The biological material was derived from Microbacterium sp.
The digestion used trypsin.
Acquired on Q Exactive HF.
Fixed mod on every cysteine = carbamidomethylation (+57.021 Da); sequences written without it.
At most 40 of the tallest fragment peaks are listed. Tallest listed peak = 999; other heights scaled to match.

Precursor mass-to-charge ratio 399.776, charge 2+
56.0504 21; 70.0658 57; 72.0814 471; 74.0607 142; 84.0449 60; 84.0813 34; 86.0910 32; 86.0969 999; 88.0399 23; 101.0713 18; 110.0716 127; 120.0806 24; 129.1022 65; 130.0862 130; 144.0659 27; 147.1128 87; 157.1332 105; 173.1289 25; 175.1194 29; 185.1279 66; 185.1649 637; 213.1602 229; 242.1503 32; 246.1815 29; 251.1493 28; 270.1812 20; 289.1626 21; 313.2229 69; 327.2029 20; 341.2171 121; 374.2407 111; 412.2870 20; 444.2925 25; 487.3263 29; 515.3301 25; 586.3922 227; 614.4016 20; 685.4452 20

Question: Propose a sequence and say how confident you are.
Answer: LVVLGAVK (99%)

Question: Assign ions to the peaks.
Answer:
m/z 86.0969: L/I immonium
m/z 185.1649: a2
m/z 72.0814: V immonium
m/z 213.1602: b2
m/z 586.3922: y6
m/z 130.0862: y1-NH3
m/z 341.2171: internal VLGA
m/z 374.2407: y4
m/z 147.1128: y1
m/z 129.1022: y1-H2O
m/z 84.0813: K-NH3 immonium
m/z 242.1503: internal LGA
m/z 487.3263: y5
m/z 246.1815: y2
m/z 270.1812: internal VLG

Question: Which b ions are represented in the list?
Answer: b2.

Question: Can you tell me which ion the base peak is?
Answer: Assignment for m/z 86.0969: L/I immonium, i.e. the immonium ion of leucine or isoleucine.